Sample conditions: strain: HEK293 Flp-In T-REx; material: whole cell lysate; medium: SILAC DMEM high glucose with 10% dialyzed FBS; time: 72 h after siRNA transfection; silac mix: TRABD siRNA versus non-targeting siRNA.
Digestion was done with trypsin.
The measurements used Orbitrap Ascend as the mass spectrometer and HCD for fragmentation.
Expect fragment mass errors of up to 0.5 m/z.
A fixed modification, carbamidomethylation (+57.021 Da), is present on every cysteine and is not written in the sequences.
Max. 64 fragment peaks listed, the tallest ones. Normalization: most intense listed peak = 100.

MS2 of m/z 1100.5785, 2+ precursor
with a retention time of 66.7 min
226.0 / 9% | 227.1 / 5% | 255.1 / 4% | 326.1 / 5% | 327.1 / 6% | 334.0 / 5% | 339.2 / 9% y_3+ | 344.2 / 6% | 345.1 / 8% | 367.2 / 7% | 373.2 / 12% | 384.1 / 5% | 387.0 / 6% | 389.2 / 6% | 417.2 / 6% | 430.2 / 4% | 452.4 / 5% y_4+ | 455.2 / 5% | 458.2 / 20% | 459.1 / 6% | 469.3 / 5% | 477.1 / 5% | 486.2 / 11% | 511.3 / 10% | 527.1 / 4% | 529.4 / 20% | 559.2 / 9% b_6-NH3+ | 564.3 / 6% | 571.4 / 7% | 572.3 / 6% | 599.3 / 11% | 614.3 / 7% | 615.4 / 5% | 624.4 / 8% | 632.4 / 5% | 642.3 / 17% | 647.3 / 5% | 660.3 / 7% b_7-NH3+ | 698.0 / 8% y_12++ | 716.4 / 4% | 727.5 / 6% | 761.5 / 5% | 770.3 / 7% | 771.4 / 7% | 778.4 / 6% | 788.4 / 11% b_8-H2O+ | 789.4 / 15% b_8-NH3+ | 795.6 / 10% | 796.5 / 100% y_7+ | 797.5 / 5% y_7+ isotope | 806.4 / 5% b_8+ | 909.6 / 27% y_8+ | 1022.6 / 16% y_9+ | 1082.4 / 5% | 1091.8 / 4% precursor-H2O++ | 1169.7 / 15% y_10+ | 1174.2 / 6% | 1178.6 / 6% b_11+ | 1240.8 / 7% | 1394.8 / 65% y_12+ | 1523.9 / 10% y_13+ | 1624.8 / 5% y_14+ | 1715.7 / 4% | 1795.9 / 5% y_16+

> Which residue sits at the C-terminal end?
That is lysine (K).

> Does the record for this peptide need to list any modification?
Yes. Modification entry: a heavy SILAC label on K20.

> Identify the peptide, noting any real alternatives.
LGYAGNTEPQFIIPSCIAIK[Label:13C(6)15N(2)], near certain